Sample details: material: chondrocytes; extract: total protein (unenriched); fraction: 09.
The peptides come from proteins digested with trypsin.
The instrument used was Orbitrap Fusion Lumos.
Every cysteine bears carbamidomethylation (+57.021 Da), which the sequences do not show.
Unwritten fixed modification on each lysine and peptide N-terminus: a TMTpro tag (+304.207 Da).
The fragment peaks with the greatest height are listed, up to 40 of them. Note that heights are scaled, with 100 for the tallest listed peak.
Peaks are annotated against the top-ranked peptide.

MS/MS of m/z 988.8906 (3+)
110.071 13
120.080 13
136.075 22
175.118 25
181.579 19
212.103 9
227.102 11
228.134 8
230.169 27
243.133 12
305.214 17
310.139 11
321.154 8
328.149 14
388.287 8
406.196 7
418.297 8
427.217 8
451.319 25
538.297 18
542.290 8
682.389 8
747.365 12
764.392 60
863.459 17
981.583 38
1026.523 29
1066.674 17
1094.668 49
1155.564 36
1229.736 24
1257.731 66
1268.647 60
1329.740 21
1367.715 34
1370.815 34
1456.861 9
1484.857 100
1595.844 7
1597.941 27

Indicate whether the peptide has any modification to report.
No, none.

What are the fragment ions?
136.075: imm Y; 175.118: y1; 227.102: int. PE; 228.134: int. LN; 243.133: int. EL; 305.214: whole tag; 310.139: int. PET-18; 321.154: y2-17; 328.149: int. PET; 406.196: int. ELY; 427.217: int. VPET; 538.297: y4; 747.365: y6-17; 764.392: y6; 863.459: y7; 981.583: b3; 1026.523: y8; 1066.674: a4; 1094.668: b4; 1155.564: y9; 1229.736: a5; 1257.731: b5; 1268.647: y10; 1367.715: y11; 1370.815: b6; 1456.861: a7; 1484.857: b7; 1597.941: b8

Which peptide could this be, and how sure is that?
  KDELYLNLVLEYVPETVYR (confidence 0.99)

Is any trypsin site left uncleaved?
The chain stayed uncut after K1, which makes 1.

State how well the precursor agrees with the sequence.
The expected m/z is 988.8908, making the error -0.2 ppm.

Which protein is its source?
Glycogen synthase kinase-3 alpha (Gsk3a, Q2NL51), residues 186 to 204.

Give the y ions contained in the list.
y1, y4, y6, y7, y8, y9, y10 and y11.